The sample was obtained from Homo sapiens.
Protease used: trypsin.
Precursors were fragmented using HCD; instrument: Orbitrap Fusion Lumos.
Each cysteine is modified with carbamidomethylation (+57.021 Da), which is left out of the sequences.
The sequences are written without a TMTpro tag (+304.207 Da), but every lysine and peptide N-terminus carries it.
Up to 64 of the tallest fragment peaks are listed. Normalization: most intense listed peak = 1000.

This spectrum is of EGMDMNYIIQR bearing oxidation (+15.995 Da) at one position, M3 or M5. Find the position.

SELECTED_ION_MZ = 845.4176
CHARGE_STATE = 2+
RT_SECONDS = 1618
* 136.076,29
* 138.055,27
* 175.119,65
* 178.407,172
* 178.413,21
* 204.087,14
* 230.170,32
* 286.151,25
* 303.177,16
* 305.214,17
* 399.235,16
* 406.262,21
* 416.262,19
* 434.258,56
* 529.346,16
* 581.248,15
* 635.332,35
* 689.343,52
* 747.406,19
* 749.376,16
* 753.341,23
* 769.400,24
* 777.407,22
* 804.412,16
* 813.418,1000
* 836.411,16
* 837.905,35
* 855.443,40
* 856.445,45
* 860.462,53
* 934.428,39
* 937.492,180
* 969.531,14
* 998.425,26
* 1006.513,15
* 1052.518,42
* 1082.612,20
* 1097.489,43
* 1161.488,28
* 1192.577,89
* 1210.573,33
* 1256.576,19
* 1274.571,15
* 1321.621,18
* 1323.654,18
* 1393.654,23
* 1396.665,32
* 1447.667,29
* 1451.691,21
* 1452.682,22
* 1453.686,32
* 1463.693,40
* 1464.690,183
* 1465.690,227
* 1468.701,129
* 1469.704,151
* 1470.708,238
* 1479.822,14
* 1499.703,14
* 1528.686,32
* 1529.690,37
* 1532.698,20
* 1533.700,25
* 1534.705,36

A fit to b4 at 753.341, y7 at 937.492 and y8 at 1052.518 is obtained with M3 and not with M5. It is on M3, making the peptide EGM[Oxidation]DMNYIIQR.

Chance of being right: 99%
Fragment annotation: 175.12 y1; 303.18 y2; 416.26 y3; 529.35 y4; 937.49 y7; 1052.52 y8; 1256.58 y10; 434.26 b1; 753.34 b4; 998.43 b6; 1161.49 b7; 1274.57 b8; 286.15 y2-NH3; 399.24 y3-NH3; 1192.58 y10-CH4SO; 689.34 b4-CH4SO; 934.43 b6-CH4SO; 1097.49 b7-CH4SO; 1210.57 b8-CH4SO; 1323.65 b9-CH4SO; 406.26 a1; 813.42 precursor-CH4SO(2+); 836.41 precursor-H2O(2+); 136.08 imm(Y); 305.21 cleaved tag